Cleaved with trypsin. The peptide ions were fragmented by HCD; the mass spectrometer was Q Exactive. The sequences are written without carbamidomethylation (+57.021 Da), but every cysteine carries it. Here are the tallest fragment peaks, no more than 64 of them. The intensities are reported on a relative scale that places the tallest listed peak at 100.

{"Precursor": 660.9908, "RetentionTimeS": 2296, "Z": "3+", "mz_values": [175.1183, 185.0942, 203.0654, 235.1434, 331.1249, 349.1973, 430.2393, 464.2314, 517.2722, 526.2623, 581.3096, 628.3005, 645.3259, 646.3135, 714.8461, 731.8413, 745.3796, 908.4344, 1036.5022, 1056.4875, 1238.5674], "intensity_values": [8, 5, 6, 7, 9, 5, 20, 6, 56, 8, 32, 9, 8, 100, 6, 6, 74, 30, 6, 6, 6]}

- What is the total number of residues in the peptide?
  17 residues in total.

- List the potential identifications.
  QTAK[GG]SISDQYVESPTGR [99%]

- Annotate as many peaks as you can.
  175.1183 y1; 430.2393 y4; 517.2722 y5; 646.3135 y6; 745.3796 y7; 1036.5022 y9; 1238.5674 y11; 628.3005 y6-H2O; 526.2623 b4-NH3; 464.2314 b8-H2O 2+; 1056.4875 b9-NH3; 203.0654 internal SD; 331.1249 internal SDQ

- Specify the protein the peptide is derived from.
  Sphingomyelin phosphodiesterase 4 (Smpd4, Q6ZPR5), residues 562 to 578.